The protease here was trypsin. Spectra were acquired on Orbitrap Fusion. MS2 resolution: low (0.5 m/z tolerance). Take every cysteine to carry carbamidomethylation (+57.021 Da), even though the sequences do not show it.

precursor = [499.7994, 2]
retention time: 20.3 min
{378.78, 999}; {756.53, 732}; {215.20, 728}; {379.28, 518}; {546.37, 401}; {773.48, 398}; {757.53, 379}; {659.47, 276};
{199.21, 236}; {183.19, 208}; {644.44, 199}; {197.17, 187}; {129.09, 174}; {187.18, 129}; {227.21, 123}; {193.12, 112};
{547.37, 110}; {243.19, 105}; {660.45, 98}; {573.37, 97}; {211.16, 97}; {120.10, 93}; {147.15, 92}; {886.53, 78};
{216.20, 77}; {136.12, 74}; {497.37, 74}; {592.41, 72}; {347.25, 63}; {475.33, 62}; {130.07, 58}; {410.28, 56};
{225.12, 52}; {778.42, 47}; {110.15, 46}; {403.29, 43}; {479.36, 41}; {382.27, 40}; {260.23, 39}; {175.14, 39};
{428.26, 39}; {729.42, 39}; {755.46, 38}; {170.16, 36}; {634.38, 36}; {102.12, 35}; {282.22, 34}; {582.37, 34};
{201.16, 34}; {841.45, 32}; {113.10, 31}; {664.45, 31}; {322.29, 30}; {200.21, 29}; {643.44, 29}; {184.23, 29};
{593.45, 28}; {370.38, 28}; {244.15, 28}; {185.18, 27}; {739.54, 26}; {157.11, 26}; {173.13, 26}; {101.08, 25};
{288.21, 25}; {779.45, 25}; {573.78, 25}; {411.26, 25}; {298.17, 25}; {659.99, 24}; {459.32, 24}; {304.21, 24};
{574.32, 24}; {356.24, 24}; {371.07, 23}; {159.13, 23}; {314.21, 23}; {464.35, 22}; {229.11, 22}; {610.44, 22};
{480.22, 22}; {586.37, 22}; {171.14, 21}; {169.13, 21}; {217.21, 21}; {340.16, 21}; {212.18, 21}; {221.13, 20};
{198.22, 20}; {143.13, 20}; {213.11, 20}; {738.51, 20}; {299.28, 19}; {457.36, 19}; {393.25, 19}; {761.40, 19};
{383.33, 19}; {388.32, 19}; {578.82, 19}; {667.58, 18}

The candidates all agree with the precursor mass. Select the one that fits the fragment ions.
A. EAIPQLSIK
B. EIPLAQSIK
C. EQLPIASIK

Option B.

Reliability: 0.99
Marked peaks:
y7++: 378.78
y7: 756.53
a2: 215.20
y5: 546.37
y7 iso1: 757.53
y6: 659.47
y1-H2O: 129.09
y5 iso1: 547.37
b2: 243.19
y1: 147.15
y3: 347.25
y4: 475.33
b2-H2O: 225.12
y2: 260.23
b6-H2O: 634.38
a1: 102.12
b3-H2O: 322.29
b3: 340.16
y7-H2O: 738.51
y4-H2O: 457.36